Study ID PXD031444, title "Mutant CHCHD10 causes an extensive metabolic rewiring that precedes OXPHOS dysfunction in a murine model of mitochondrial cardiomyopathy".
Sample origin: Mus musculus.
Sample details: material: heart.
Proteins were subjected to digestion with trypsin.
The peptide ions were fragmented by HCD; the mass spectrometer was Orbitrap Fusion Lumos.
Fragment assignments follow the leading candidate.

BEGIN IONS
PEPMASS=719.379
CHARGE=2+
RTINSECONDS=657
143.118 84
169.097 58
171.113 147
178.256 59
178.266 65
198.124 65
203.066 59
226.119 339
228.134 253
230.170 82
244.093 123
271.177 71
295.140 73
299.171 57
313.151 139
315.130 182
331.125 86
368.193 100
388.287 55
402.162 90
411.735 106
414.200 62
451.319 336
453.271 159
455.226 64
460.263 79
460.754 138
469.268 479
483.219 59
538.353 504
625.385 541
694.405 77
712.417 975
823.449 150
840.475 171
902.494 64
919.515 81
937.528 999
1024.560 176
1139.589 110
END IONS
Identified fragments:
451.319  y1
538.353  y2
625.385  y3
712.417  y4
937.528  y6
469.268  y6++
315.130  b3
402.162  b4
694.405  y4-H2O
919.515  y6-H2O
460.263  y6-H2O++
460.754  y6-NH3++
483.219  b5-H2O
198.124  QP-CO internal
226.119  QP internal
228.134  VQ internal
295.140  QPS-H2O internal
313.151  QPS internal
Ranking:
1) GQESVQPSSSK[TMTpro] (35%)
2) GQESQVPSSSK[TMTpro] (35%)
3) another sequence or form (30%)